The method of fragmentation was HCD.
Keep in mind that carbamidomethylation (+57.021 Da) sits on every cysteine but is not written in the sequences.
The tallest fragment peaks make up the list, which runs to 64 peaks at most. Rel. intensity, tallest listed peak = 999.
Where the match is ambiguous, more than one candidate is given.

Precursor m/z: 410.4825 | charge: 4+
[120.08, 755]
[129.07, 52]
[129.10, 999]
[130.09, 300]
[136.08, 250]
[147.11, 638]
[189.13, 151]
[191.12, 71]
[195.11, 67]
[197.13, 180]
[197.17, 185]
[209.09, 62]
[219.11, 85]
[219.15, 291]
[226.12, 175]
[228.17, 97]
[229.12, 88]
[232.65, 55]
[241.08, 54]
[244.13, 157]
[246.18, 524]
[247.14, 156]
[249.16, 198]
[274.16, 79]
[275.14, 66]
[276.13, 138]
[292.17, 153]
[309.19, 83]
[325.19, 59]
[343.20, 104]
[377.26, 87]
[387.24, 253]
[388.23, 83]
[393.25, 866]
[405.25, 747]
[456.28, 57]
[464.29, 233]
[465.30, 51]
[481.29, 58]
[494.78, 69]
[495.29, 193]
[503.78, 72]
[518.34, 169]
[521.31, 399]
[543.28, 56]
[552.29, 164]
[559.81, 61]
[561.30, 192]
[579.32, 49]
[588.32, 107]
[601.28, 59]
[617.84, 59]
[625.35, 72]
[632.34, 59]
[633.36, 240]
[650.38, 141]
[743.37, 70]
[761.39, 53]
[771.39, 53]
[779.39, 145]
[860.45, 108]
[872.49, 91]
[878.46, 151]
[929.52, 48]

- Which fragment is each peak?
  y1 +K: 147.11
y2 +V: 246.18
y3 +F: 393.25
y3++: 197.13
y4 +A: 464.29
y4++: 232.65
y5 +G: 521.31
y7 +EE: 779.39
y8 +V: 878.46
y9++ +K: 503.78
y10++ +D: 561.30
y11++ +L: 617.84
b2 +KY: 292.17
b3 +I: 405.25
b4 +L: 518.34
b5 +D: 633.36
b8++ +KVE: 495.29
b9++ +E: 559.81
b10++ +G: 588.32
y1-H2O: 129.10
y1-NH3: 130.09
y2-H2O: 228.17
y6-H2O: 632.34
y7-H2O: 761.39
y8-H2O: 860.45
y9-H2O++: 494.78
y10-H2O++: 552.29
b2-H2O: 274.16
b2-NH3: 275.14
b3-H2O: 387.24
b10-H2O++: 579.32
a3: 377.26
internal GA: 129.07
internal AF-CO: 191.12
internal AF: 219.11
internal FV-CO: 219.15
internal LD: 229.12
internal DK: 244.13
internal FV: 247.14
internal GAF: 276.13
internal DKV: 343.20
internal LDKV: 456.28
immonium F: 120.08
immonium Y: 136.08

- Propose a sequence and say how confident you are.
  KYILDKVEEGAFVK (secure, 99%)